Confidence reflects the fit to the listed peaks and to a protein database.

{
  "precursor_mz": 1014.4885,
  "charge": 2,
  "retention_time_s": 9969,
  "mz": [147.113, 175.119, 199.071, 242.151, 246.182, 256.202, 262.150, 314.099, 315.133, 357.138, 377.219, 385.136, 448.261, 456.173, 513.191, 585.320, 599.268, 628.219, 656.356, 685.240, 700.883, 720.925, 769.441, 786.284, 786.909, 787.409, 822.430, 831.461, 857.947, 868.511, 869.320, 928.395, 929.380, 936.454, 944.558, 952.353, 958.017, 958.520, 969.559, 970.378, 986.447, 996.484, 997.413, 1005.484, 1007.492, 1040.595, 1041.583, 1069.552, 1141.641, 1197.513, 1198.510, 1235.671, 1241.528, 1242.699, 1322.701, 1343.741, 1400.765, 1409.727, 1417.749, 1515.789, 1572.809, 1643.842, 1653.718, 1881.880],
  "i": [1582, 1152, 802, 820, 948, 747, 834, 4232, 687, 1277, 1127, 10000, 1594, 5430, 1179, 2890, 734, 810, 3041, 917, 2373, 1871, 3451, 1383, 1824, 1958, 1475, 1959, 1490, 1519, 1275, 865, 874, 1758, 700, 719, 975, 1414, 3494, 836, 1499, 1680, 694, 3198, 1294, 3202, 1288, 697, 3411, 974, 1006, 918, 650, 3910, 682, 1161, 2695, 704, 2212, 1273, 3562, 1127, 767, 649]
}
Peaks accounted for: 147.113 y_1 +K | 246.182 y_2 +V | 377.219 y_3 +M | 448.261 y_4 +A | 585.320 y_5 +H | 656.356 y_6 +A | 769.441 y_7 +L | 868.511 y_8 +V | 969.559 y_9 +T | 1040.595 y_10 +A | 1141.641 y_11 +T | 1242.699 y_12 +T | 1343.741 y_13 +T | 1400.765 y_14 +G | 700.883 y_14²⁺ | 1515.789 y_15 +D | 1572.809 y_16 +G | 786.909 y_16²⁺ | 1643.842 y_17 +A | 822.430 y_17²⁺ | 857.947 y_18²⁺ +A | 199.071 b_2 +TN(-17.03) | 314.099 b_3 +D | 385.136 b_4 +A | 456.173 b_5 +A | 513.191 b_6 +G | 628.219 b_7 +D | 685.240 b_8 +G | 1881.880 b_20 | 970.378 b_11-H2O | 1241.528 b_14-H2O | 1005.484 p-H2O²⁺ | 315.133 int DAAG | 787.409 y_16²⁺ M+1
Potential peptides:
1. TN(-17.03)DAAGDGTTTATVLAHAMVK (prob. 75%)

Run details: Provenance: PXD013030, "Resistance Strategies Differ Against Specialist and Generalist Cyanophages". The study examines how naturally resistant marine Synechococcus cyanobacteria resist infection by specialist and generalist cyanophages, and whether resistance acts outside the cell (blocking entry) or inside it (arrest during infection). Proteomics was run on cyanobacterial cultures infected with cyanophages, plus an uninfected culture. Conditions of this sample: organism: Synechococcus; treatment: cyanophage infection. The digestion used trypsin. Note that the data were acquired on Q Exactive with HCD fragmentation.